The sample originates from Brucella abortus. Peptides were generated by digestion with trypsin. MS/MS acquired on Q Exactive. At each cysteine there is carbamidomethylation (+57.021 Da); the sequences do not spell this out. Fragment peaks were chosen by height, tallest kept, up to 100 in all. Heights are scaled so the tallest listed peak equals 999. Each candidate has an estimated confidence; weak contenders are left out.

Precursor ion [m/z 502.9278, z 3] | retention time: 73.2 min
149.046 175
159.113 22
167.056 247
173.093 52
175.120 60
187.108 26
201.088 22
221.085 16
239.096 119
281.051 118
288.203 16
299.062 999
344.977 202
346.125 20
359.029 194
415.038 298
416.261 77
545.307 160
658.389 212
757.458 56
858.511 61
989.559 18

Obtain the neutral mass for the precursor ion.
1505.762 Da. Working: subtract the proton mass 1.00728 from the m/z, then multiply by 3.

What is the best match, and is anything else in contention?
{"AESVMMTVLEQIR": 0.99}

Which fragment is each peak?
173.093 a2 | 175.120 y1 | 201.088 b2 | 288.203 y2 | 416.261 y3 | 545.307 y4 | 658.389 y5 | 757.458 y6 | 858.511 y7 | 989.559 y8

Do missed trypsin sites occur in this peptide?
No missed sites.

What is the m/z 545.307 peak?
What appears at m/z 545.307 is y4, namely the last 4 residues (EQIR), charge 1+.